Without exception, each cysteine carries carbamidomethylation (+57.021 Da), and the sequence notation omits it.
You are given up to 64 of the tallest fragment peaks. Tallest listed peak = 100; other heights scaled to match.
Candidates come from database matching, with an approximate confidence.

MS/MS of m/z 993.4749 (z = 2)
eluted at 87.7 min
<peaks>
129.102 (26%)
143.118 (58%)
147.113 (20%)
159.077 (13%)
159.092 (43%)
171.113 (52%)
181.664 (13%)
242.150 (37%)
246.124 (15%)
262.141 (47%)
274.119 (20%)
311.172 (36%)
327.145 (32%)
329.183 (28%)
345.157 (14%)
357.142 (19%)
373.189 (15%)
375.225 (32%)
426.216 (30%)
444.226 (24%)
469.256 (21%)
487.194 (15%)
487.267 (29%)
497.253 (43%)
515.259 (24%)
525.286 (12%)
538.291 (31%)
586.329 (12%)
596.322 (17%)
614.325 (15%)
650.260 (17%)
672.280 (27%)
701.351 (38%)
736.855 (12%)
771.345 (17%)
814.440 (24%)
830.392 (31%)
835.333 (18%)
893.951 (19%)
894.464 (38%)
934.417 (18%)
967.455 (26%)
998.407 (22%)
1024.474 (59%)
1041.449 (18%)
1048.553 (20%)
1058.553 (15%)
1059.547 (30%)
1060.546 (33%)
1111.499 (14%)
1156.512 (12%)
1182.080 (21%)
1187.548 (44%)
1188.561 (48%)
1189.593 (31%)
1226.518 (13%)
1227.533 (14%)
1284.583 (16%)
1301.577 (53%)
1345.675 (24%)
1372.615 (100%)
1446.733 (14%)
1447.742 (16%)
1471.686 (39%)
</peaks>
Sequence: AVASWVANYGHEYYLDK
Match probability: 99%
Also possible: -
Molecular formula: C93H128N22O27
Monoisotopic mass: 1984.9319 Da
Error: +1.7 ppm
Bonds covered: 15 of 16
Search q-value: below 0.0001
Protein: Acyl-CoA dehydrogenase FadE12 (fadE12, P9WQG3)
Location: 18-34
Identified fragments:
y1-H2O: 129.102
a2: 143.118
y1: 147.113
internal AS: 159.077
immonium W: 159.092
b2: 171.113
b3: 242.150
internal SW-CO: 246.124
y2: 262.141
internal SW: 274.119
b4-H2O: 311.172
internal ASW-H2O: 327.145
b4: 329.183
internal ASW: 345.157
internal SWV: 373.189
y3: 375.225
internal VASW: 444.226
internal YGHE: 487.194
a5: 487.267
b5-H2O: 497.253
b5: 515.259
y4: 538.291
b6-H2O: 596.322
b6: 614.325
y5: 701.351
y6: 830.392
y7: 967.455
y8: 1024.474
y9: 1187.548
y9 isotope: 1188.561
y10: 1301.577
y11: 1372.615
y12: 1471.686

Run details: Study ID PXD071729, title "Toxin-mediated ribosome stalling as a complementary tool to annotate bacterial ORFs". Sample organism: Mycobacterium tuberculosis H37Rv. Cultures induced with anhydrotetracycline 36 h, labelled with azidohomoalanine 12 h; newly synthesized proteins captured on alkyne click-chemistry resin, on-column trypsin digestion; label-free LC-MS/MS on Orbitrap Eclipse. Protease for the digest: trypsin. Acquired on Orbitrap Eclipse.